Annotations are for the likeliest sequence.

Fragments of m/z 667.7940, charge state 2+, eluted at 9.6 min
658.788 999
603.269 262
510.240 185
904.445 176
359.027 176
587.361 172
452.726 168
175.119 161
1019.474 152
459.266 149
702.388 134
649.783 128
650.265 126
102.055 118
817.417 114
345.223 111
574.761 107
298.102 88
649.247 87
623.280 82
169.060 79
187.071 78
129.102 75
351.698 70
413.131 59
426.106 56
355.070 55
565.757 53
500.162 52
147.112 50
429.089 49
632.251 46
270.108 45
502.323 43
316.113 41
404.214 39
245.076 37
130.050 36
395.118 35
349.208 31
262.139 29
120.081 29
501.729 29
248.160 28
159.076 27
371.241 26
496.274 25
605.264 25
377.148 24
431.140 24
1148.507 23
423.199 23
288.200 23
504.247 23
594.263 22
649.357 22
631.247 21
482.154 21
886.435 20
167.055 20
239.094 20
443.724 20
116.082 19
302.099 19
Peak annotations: y1 (175.119), y2 (288.200), y3 (345.223), y4 (459.266), y5 (587.361), y6 (702.388), y6^2+ (351.698), y7 (817.417), y8 (904.445), y8^2+ (452.726), y9 (1019.474), y9^2+ (510.240), y10 (1148.507), y10^2+ (574.761), y11^2+ (603.269), b2 (187.071), b3 (316.113), b4 (431.140), y8-H2O (886.435), y8-H2O^2+ (443.724), y9-NH3^2+ (501.729), y10-H2O^2+ (565.757), y11-H2O^2+ (594.263), b2-H2O (169.060), b3-H2O (298.102), b4-H2O (413.131), b5-H2O (500.162), a1 (102.055), a2 (159.076), precursor-H2O^2+ (658.788), int(ED) (245.076), int(GED) (302.099)
Best hit: EGEDSDDKNGLR, firm, 99%
Matched intensity: 71%
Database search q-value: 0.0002
Protein: coproporphyrinogen oxidase (AXG93_1615s1590, A0A176VWI0)
Residues: 103-114
Protein's organism: Marchantia polymorpha
Observed mass: 1333.573 Da
Stretches of unproven order: none

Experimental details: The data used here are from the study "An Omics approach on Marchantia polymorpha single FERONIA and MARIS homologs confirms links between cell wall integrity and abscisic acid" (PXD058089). Organism of origin: Marchantia polymorpha. Sample conditions: run type: fraction series; material: thallus with rhizoids; pooled conditions: Tak-1, Tak-2, Mpfer-1, Mpmri-1; extract: strong cation exchange fractionation; fraction: SCX fraction 5. The peptides come from proteins digested with trypsin. MS2 spectra: HCD, acquired on Q Exactive Plus.